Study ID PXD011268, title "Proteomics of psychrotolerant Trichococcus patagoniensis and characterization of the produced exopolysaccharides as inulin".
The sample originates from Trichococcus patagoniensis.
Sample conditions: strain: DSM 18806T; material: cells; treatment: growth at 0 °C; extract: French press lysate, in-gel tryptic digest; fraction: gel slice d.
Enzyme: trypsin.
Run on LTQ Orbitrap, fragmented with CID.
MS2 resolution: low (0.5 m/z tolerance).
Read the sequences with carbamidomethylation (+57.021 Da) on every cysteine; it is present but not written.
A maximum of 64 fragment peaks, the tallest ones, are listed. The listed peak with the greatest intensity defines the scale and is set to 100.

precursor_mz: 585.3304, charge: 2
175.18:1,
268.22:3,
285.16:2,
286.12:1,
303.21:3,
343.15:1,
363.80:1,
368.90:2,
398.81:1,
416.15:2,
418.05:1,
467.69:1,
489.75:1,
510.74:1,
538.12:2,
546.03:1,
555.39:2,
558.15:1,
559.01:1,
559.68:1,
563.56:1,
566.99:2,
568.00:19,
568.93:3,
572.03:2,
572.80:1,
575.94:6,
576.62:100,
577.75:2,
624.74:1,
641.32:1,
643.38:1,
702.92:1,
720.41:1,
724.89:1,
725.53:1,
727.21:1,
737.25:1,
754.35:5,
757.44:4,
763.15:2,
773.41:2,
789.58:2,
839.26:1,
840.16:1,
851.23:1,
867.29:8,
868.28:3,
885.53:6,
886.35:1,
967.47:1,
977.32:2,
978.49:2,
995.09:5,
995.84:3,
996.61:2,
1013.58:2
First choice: QRQNNLIQR
Confidence: confident
Modifications: none; Intensity explained: 58%; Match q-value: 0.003; From protein: FeoA-like protein (C8U37_10217, A0A2T5IQ12); Residues: 124-132; Taxon: Trichococcus patagoniensis; Observed mass: 1168.646 Da
Assigned peaks:
175.18:1 "?",
268.22:3 "b2-NH3+",
285.16:2 "?",
286.12:1 "?",
303.21:3 "y2+",
343.15:1 "?",
363.80:1 "?",
368.90:2 "?",
398.81:1 "?",
416.15:2 "?",
418.05:1 "?",
467.69:1 "?",
489.75:1 "?",
510.74:1 "?",
538.12:2 "?",
546.03:1 "?",
555.39:2 "?",
558.15:1 "?",
559.01:1 "?",
559.68:1 "?",
563.56:1 "?",
566.99:2 "?",
568.00:19 "?",
568.93:3 "?",
572.03:2 "?",
572.80:1 "?",
575.94:6 "?",
576.62:100 "precursor-H2O++",
577.75:2 "?",
624.74:1 "?",
641.32:1 "?",
643.38:1 "?",
702.92:1 "?",
720.41:1 "?",
724.89:1 "?",
725.53:1 "?",
727.21:1 "?",
737.25:1 "?",
754.35:5 "b6+",
757.44:4 "y6+",
763.15:2 "?",
773.41:2 "?",
789.58:2 "?",
839.26:1 "?",
840.16:1 "?",
851.23:1 "?",
867.29:8 "b7+",
868.28:3 "b7+ 13C",
885.53:6 "y7+",
886.35:1 "y7+ 13C",
967.47:1 "?",
977.32:2 "?",
978.49:2 "b8-NH3+",
995.09:5 "?",
995.84:3 "?",
996.61:2 "?",
1013.58:2 "?"